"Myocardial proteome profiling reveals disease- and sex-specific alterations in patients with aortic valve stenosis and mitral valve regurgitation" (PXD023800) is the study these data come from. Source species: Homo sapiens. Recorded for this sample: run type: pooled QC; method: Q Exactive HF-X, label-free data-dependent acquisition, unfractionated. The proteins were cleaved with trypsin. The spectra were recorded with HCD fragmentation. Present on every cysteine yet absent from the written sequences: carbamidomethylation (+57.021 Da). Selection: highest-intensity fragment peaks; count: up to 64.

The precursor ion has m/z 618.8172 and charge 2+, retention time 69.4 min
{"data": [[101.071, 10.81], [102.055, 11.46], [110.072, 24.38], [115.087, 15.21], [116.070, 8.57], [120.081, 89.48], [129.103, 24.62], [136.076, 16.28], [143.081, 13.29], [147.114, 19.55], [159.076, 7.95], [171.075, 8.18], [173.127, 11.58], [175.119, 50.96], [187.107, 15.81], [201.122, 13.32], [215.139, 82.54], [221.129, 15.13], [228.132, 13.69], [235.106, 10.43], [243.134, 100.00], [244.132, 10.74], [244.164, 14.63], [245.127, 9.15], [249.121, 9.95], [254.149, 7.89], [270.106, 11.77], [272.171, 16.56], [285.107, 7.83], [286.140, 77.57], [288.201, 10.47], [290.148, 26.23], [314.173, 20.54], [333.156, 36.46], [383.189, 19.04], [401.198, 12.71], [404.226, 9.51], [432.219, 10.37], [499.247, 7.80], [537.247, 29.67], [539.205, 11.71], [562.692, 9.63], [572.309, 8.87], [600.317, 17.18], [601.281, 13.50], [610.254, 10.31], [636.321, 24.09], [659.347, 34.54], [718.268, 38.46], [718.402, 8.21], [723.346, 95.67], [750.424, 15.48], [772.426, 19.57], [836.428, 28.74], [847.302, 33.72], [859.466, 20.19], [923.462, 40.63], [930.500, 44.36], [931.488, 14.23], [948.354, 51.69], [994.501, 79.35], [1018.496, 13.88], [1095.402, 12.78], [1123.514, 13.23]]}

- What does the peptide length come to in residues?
  Number of residues: 11.

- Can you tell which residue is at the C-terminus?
  Arginine (R)

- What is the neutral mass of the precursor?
  Applying (m/z − 1.00728) × 2 yields 1235.620 Da.

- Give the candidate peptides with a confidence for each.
  1) IEASLSVQM(ox)SR | 99%

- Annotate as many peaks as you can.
  101.071 imm. Q, 102.055 imm. E, 175.119 y1, 215.139 a2, 243.134 b2, 245.127 y2-NH3, 314.173 b3, 383.189 b4-H2O, 401.198 b4, 537.247 y4, 636.321 y5, 659.347 y6-CH4SO, 723.346 y6, 836.428 y7, 859.466 y8-CH4SO, 923.462 y8, 930.500 y9-CH4SO, 994.501 y9

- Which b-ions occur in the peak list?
  b2, b3 and b4.

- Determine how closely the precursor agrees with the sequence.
  A theoretical m/z of 618.8163 puts the error at +1.5 ppm.

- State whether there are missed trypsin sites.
  Missed cleavages: none.

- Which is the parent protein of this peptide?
  Protein-cysteine N-palmitoyltransferase HHAT-like protein (HHATL, Q9HCP6), residues 415 to 425.